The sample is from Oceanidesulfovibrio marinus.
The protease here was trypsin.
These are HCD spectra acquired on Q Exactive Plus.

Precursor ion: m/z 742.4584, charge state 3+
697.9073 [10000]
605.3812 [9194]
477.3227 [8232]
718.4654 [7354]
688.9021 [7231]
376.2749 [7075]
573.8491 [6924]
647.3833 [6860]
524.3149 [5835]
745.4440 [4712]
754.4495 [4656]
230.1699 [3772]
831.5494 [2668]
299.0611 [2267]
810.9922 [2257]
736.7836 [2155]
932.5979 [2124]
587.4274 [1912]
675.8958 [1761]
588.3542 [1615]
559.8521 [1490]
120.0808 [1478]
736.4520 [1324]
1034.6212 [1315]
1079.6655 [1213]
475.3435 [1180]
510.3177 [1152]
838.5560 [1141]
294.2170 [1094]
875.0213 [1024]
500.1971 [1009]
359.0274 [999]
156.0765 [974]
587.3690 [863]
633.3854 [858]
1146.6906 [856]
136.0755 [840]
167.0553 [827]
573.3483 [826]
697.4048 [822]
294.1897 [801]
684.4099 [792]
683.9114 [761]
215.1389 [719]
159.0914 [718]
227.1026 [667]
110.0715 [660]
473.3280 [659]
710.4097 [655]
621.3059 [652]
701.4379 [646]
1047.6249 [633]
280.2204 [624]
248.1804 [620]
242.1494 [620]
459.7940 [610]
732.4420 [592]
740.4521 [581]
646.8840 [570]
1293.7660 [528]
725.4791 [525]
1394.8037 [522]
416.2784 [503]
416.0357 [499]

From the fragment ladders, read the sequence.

The precursor appears at m/z 742.4584 with charge 3+; its neutral mass is 2224.353 Da.

We read the y series from the C-terminus, starting from water plus a proton (19.018):
y1 376.2749: +357.2571 = K(+229.16)
y2 477.3227: +101.0478 = T
y3 605.3812: +128.0585 = Q
y4 718.4654: +113.0842 = L/I
y6 932.5979: +214.1325 = perhaps L/I + T (order unknown)
y7 1079.6655: +147.0676 = F
From: last y ion; to: whole peptide (MH+); difference: 1145.70 = a stretch of undetermined residues

b ladder as read from the N-terminus, with a proton (1.007) as the base:
b1 587.4274: +586.4201 = K(+229.16) with the terminal +229.16
b3 831.5494: +244.1220 = perhaps F + P, or L/I + M (order unknown)
b5 1047.6249: +216.0755 = perhaps D + T, or E + S (order unknown)
b6 1146.6906: +99.0657 = V
b7 1293.7660: +147.0754 = F
b8 1394.8037: +101.0377 = T

Between the cleavages of b 1394.8037 and y 718.4654, by the precursor mass: 113.10 = L/I

Combined: [+229.1629]-K[+229.1629]<gap 244.1220><gap 216.0755>VFTLLQTK[+229.1629]. These steps give only the mass of each gap. L stands for leucine or isoleucine, which have the same mass.

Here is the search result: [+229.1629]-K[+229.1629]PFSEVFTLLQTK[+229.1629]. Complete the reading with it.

244.1220: PF, 244.121 by calculation
216.0755: SE, 216.075 by calculation
Calculated mass 2224.344 Da; observed 2224.353 Da.

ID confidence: 99%
Fragment annotation: b8(2+) at 697.9073, y3 at 605.3812, y2 at 477.3227, y4 at 718.4654, b8-18(2+) at 688.9021, y1 at 376.2749, b6(2+) at 573.8491, b7(2+) at 647.3833, b5(2+) at 524.3149, b9-18(2+) at 745.4440, b9(2+) at 754.4495, cleaved tag at 230.1699, b3 at 831.5494, b10(2+) at 810.9922, precursor-17(3+) at 736.7836, y6 at 932.5979, b1 at 587.4274, y3-17 at 588.3542, immonium F at 120.0808, precursor-18(3+) at 736.4520, y7 at 1079.6655, b1(2+) at 294.2170, b11(2+) at 875.0213, y3-18 at 587.3690, b6 at 1146.6906, y3-18(2+) at 294.1897, internal-TL at 215.1389, y4-17 at 701.4379, b5 at 1047.6249, internal-LQ at 242.1494, b4(2+) at 459.7940, b7 at 1293.7660, b8 at 1394.8037, b3(2+) at 416.2784